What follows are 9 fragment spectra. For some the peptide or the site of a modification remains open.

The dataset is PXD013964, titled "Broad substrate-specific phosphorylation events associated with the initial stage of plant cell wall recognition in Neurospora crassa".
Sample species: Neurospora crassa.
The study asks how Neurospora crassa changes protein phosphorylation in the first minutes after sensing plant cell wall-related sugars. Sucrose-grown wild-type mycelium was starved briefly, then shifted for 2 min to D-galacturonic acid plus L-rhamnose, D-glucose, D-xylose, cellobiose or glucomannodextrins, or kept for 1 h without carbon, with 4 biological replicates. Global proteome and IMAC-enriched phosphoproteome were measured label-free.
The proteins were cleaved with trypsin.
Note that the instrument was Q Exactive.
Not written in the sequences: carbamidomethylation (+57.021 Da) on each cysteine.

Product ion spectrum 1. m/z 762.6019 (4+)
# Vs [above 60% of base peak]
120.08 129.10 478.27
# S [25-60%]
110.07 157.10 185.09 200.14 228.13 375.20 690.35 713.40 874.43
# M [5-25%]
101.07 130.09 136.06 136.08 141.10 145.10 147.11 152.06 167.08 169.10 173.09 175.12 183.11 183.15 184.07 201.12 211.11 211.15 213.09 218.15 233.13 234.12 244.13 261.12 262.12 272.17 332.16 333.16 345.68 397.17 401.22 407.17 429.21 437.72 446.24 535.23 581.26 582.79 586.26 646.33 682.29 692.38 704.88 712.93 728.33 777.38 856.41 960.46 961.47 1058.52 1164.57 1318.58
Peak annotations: 147.11 -> y1 +K; 218.15 -> y2 +A; 478.27 -> y4 +PY; 690.35 -> y6 +PD; 345.68 -> y6(2+); 777.38 -> y7 +S; 874.43 -> y8 +P; 437.72 -> y8(2+); 961.47 -> y9 +S; 1058.52 -> y10 +P; 228.13 -> b2 +IN; 375.20 -> b3 +F; 446.24 -> b4 +A; 129.10 -> y1-H2O; 130.09 -> y1-NH3; 201.12 -> y2-NH3; 211.11 -> b2-NH3; 429.21 -> b4-NH3; 200.14 -> a2; 157.10 -> int(PS-CO); 167.08 -> int(PS-H2O); 185.09 -> int(PS); 213.09 -> int(PD); 233.13 -> int(PY-CO); 234.12 -> int(NF-CO); 261.12 -> int(PY); 262.12 -> int(NF); 332.16 -> int(FPS); 333.16 -> int(NFA); 397.17 -> int(PSPD); 407.17 -> int(PGHD); 535.23 -> int(PGHDGA); 581.26 -> int(PSPSPD); 110.07 -> imm. H; 120.08 -> imm. F; 136.08 -> imm. Y
Plausible peptides:
  INFAKPPSASNT[Phospho]PGHDGAFPSPSPDPYAK: 55%
  INFAKPPSAS[Phospho]NTPGHDGAFPSPSPDPYAK: 15%
  INFAKPPS[Phospho]ASNTPGHDGAFPSPSPDPYAK: 15%
Positional isomers that this scan does not fully resolve.

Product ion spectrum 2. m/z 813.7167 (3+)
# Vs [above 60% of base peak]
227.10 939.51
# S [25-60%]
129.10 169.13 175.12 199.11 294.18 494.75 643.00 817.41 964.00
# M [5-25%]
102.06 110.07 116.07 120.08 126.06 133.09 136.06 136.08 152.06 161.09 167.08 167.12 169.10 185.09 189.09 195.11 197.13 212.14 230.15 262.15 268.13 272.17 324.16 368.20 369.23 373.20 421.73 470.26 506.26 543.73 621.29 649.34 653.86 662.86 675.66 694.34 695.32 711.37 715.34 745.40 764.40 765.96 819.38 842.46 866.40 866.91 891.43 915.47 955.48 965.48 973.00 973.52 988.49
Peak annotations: 175.12 -> y1 +R; 745.40 -> y7; 373.20 -> y7(2+); 842.46 -> y8 +P; 421.73 -> y8(2+); 939.51 -> y9 +P; 470.26 -> y9(2+); 866.40 -> y15(2+); 189.09 -> b2 +TS; 653.86 -> y12-H3PO4(2+); 694.34 -> y12-NH3(2+); 711.37 -> y13-H3PO4(2+); 817.41 -> y15-H3PO4(2+); 915.47 -> y17-H3PO4(2+); 964.00 -> y18-H3PO4(2+); 268.13 -> b3-H2O; 161.09 -> a2; 294.18 -> int(PPV); 324.16 -> int(PEP); 506.26 -> int(PPVPD); 621.29 -> int(PPVPDD); 102.06 -> imm. E; 120.08 -> imm. F; 866.91 -> y15(2+)+i
Plausible peptides:
  TSPEPPVPDDQRT[Phospho]PPPPTFAGR: 90%

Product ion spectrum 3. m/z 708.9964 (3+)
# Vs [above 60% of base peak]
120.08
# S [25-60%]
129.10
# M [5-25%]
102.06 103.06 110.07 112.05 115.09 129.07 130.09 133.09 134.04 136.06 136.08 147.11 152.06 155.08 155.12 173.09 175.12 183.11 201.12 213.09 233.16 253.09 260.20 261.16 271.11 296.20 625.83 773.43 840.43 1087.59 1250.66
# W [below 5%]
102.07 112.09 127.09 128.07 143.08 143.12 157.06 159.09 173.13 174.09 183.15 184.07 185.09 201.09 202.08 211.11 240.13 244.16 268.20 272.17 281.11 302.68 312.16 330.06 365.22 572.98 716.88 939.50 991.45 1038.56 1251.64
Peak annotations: 147.11 -> y1 +K; 260.20 -> y2 +L; 840.43 -> y7; 939.50 -> y8 +V; 1250.66 -> y11 +PDV; 625.83 -> y11(2+); 202.08 -> b2 +NS; 129.10 -> y1-H2O; 130.09 -> y1-NH3; 716.88 -> y13-H3PO4(2+); 773.43 -> y14-H3PO4(2+); 184.07 -> b2-H2O; 271.11 -> b3-H3PO4; 174.09 -> a2; 312.16 -> int(PDV); 110.07 -> imm. H; 112.09 -> imm. R-NH3
Plausible peptides:
  NSS[Phospho]LLS[Phospho]LPDVVGDRHDLK: 85%
  NS[Phospho]SLLS[Phospho]LPDVVGDRHDLK: 10%
Positional isomers that this scan does not fully resolve.

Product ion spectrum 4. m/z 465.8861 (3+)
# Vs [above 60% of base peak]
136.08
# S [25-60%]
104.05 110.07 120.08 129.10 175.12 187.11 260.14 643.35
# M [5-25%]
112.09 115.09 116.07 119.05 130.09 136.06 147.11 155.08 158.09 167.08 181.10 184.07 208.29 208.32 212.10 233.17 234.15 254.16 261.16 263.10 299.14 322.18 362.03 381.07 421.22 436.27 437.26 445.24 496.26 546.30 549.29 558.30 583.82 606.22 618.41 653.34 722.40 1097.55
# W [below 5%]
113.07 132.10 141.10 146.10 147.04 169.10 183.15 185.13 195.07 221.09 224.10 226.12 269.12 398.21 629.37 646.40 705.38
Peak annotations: 147.11 -> y1 +K; 234.15 -> y2 +S; 445.24 -> y4 +PN; 629.37 -> y6 +LA; 129.10 -> y1-H2O; 130.09 -> y1-NH3; 583.82 -> y11-H3PO4(2+); 104.05 -> imm. M; 112.09 -> imm. R-NH3
Plausible peptides:
  MPSRT[Phospho]NLAPNSK: 45%
  MPS[Phospho]RTNLAPNSK: 40%
Positional isomers that this scan does not fully resolve.

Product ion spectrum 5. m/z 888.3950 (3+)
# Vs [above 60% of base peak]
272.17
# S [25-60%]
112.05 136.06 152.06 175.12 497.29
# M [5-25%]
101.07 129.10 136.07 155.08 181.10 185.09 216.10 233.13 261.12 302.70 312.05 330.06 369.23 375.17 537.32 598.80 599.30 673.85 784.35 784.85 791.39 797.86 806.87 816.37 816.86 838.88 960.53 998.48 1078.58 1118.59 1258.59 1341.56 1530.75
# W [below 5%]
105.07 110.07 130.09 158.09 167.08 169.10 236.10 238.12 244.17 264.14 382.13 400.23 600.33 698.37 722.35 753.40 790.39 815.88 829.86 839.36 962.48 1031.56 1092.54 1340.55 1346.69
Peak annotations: 175.12 -> y1 +R; 400.23 -> y3 +PQ; 497.29 -> y4 +P; 753.40 -> y6 +QQ; 998.48 -> y8 +NM; 1258.59 -> y10 +PY; 784.35 -> y21(3+); 216.10 -> b2 +SQ; 158.09 -> y1-NH3; 722.35 -> b7-H3PO4; 101.07 -> imm. Q; 136.07 -> imm. Y
Plausible peptides:
  SQPT[Phospho]PTQSAGNGAQPYNMQQPPQR: 60%
  SQPTPT[Phospho]QSAGNGAQPYNMQQPPQR: 10%
  SQPTPTQS[Phospho]AGNGAQPYNMQQPPQR: 10%
  S[Phospho]QPTPTQSAGNGAQPYNMQQPPQR: 5%
Positional isomers that this scan does not fully resolve.

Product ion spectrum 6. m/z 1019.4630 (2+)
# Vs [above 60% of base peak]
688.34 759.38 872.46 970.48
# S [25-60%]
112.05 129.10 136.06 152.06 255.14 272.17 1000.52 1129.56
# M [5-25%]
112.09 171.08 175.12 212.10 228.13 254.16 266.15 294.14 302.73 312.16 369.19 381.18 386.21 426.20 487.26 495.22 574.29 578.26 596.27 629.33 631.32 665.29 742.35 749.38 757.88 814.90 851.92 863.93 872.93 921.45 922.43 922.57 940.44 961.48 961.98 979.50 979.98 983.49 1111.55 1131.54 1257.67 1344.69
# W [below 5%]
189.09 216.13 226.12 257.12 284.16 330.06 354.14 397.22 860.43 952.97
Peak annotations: 175.12 -> y1 +R; 272.17 -> y2 +P; 386.21 -> y3 +N; 487.26 -> y4 +T; 574.29 -> y5 +S; 631.32 -> y6 +G; 688.34 -> y7 +G; 759.38 -> y8 +A; 872.46 -> y9 +L; 1000.52 -> y10 +Q; 1129.56 -> y11 +E; 1257.67 -> y12 +K; 629.33 -> y12(2+); 1344.69 -> y13 +S; 312.16 -> b3 +[Gln->pyro-Glu]-QSI; 426.20 -> b4 +N; 254.16 -> y2-H2O; 255.14 -> y2-NH3; 369.19 -> y3-NH3; 742.35 -> y8-NH3; 983.49 -> y10-NH3; 1111.55 -> y11-H2O; 757.88 -> y15-H3PO4(2+); 814.90 -> y16-H3PO4(2+); 294.14 -> b3-H2O; 495.22 -> b5-H3PO4; 596.27 -> b6-H3PO4; 940.44 -> b9-H3PO4; 171.08 -> a2; 284.16 -> a3; 970.48 -> prec-H3PO4(2+); 189.09 -> int(TS); 212.10 -> int(NP); 216.13 -> int(SK); 228.13 -> int(IN); 112.09 -> imm. R-NH3
Plausible peptides:
  [Gln->pyro-Glu]-QSINS[Phospho]TSKEQLAGGSTNPR: 75%
  [Gln->pyro-Glu]-QSINST[Phospho]SKEQLAGGSTNPR: 25%
Positional isomers that this scan does not fully resolve.

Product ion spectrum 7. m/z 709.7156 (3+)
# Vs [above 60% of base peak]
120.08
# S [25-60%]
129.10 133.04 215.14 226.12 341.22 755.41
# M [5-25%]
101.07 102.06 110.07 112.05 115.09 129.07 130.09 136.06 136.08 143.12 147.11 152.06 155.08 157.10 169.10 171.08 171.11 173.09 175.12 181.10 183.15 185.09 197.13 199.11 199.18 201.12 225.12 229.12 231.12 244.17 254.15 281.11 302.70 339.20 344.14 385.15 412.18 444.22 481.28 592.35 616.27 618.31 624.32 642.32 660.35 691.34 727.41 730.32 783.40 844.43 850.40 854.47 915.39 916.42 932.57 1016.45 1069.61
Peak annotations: 147.11 -> y1 +K; 244.17 -> y2 +P; 341.22 -> y3 +P; 171.11 -> y3(2+); 173.09 -> b2 +AT; 444.22 -> b4 +RD; 642.32 -> b6 +PT; 755.41 -> b7 +I; 854.47 -> b8 +V; 129.10 -> y1-H2O; 130.09 -> y1-NH3; 481.28 -> y5-H3PO4; 932.57 -> y9-H3PO4; 155.08 -> b2-H2O; 624.32 -> b6-H2O; 727.41 -> a7; 339.20 -> int(PQI); 101.07 -> imm. Q
Plausible peptides:
  ATRDPTIVATAPQILGT[Phospho]PPK: 70%
  ATRDPTIVAT[Phospho]APQILGTPPK: 15%
Positional isomers that this scan does not fully resolve.

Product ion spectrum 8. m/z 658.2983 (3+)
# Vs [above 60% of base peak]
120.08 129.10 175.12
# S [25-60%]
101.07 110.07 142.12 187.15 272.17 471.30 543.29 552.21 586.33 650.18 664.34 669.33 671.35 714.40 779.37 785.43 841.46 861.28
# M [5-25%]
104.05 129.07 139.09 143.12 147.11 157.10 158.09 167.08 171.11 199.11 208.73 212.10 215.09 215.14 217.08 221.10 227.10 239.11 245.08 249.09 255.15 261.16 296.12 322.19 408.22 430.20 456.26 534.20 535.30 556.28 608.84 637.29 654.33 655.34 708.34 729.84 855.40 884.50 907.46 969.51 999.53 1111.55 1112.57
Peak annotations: 175.12 -> y1 +R; 272.17 -> y2 +P; 471.30 -> y4 +AK; 586.33 -> y5 +D; 714.40 -> y6 +Q; 785.43 -> y7 +A; 884.50 -> y8 +V; 999.53 -> y9 +D; 239.11 -> b2 +HT; 650.18 -> b5 +ES[Phospho]D; 861.28 -> b7 +PN; 158.09 -> y1-NH3; 255.15 -> y2-NH3; 552.21 -> b5-H3PO4; 101.07 -> imm. Q; 110.07 -> imm. H
Plausible peptides:
  HTES[Phospho]DPNLDVAQDAKPR: 90%
  HT[Phospho]ESDPNLDVAQDAKPR: 5%
Positional isomers that this scan does not fully resolve.

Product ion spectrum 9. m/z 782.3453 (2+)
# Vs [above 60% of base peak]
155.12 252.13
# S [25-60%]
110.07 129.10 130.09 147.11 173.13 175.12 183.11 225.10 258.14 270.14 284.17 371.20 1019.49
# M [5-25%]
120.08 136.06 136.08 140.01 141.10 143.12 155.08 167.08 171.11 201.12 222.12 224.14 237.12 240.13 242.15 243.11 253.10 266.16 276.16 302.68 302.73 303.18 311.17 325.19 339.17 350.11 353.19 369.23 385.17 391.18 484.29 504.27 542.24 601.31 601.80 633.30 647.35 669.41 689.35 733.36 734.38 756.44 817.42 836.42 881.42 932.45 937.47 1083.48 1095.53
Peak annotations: 147.11 -> y1 +K; 276.16 -> y2 +E; 391.18 -> y3 +D; 504.27 -> y4 +L; 689.35 -> y6 +NA; 836.42 -> y7 +F; 937.47 -> y8 +T; 1095.53 -> y10 +GT; 201.12 -> b2 +SI; 129.10 -> y1-H2O; 130.09 -> y1-NH3; 258.14 -> y2-H2O; 183.11 -> b2-H2O; 173.13 -> a2; 733.36 -> prec-H3PO4(2+); 120.08 -> imm. F
Plausible peptides:
  SITS[Phospho]GTTFNALDEK: 50%
  SIT[Phospho]SGTTFNALDEK: 35%
Positional isomers that this scan does not fully resolve.